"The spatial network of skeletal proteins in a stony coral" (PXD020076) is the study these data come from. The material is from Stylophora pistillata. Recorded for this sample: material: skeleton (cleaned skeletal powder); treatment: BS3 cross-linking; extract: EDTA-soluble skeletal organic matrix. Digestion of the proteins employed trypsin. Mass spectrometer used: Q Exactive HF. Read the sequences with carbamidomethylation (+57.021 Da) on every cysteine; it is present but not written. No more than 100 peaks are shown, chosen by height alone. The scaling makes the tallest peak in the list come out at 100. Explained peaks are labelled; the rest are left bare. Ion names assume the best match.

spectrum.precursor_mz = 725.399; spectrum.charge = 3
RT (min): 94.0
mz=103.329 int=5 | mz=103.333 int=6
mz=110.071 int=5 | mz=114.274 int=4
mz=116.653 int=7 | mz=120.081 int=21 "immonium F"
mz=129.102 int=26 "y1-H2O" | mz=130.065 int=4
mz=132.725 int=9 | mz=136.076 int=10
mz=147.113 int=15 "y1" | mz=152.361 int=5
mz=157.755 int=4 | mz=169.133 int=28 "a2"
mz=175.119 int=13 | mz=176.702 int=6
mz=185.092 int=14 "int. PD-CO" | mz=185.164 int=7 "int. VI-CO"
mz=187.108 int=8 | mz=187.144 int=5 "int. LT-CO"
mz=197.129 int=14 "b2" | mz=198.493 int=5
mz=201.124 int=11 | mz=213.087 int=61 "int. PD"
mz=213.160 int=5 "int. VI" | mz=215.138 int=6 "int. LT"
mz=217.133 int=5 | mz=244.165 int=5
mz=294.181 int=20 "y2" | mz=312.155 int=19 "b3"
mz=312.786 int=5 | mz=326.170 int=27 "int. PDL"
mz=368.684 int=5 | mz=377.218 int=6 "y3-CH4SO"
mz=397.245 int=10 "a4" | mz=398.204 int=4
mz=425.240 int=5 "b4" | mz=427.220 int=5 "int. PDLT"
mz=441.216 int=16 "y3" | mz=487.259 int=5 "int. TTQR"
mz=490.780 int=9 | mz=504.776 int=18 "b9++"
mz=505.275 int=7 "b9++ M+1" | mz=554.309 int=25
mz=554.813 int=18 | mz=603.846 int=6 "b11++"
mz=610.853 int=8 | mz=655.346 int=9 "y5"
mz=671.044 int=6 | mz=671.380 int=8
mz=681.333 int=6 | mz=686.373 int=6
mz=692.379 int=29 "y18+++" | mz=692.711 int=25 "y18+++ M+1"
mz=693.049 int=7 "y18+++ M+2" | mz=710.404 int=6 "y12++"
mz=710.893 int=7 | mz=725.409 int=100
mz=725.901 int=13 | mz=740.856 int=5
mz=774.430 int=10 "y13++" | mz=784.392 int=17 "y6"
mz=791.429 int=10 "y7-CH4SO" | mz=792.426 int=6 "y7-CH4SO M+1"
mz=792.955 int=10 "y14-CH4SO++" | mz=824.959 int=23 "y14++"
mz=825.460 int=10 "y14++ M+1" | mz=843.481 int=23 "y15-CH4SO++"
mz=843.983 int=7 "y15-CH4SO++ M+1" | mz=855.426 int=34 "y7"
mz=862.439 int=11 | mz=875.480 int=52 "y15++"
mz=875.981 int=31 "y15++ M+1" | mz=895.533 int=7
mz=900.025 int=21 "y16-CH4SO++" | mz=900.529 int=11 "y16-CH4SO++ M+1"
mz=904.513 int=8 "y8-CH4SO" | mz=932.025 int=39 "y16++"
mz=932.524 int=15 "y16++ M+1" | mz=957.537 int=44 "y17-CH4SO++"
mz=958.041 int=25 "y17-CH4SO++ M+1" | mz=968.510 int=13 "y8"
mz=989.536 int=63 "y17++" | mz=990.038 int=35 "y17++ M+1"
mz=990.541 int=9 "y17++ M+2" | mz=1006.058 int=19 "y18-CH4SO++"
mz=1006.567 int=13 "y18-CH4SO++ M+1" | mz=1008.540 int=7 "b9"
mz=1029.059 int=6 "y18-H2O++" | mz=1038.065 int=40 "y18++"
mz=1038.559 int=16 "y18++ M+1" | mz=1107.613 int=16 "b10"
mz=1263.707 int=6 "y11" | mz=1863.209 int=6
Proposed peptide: VPDLTTQRPVVIAETIM(ox)FK
Conf.: confident
Alternative assignments: none
Molecular formula: C98H164N24O29S; Intensity explained: 74%; From protein: Collagen alpha-6(VI) chain (COL6A6, A0A2B4SLF6); Location: 1013-1031; Organism: Stylophora pistillata; Measured neutral mass: 2173.175 Da; Order taken from the database: T15-I16